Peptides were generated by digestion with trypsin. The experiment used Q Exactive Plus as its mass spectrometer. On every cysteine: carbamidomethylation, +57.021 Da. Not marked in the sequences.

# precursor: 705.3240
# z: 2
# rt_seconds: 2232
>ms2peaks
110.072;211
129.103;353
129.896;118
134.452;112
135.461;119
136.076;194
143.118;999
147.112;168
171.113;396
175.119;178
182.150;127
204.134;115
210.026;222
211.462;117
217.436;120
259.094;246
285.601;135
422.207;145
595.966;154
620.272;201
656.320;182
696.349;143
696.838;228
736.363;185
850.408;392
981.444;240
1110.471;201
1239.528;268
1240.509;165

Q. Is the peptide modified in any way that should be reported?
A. None.

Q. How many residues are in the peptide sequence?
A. 13 amino acid residues.

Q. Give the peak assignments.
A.
* 147.112 = y1+ +K
* 204.134 = y2+ +G
* 422.207 = y4+ +MS
* 736.363 = y7+ +GKE
* 850.408 = y8+ +N
* 981.444 = y9+ +M
* 1239.528 = y11+ +EE
* 620.272 = y11++
* 171.113 = b2+ +AV
* 129.103 = y1-H2O+
* 143.118 = a2+
* 259.094 = int. EE

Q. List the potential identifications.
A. AVEEMNGKEMSGK - 0.99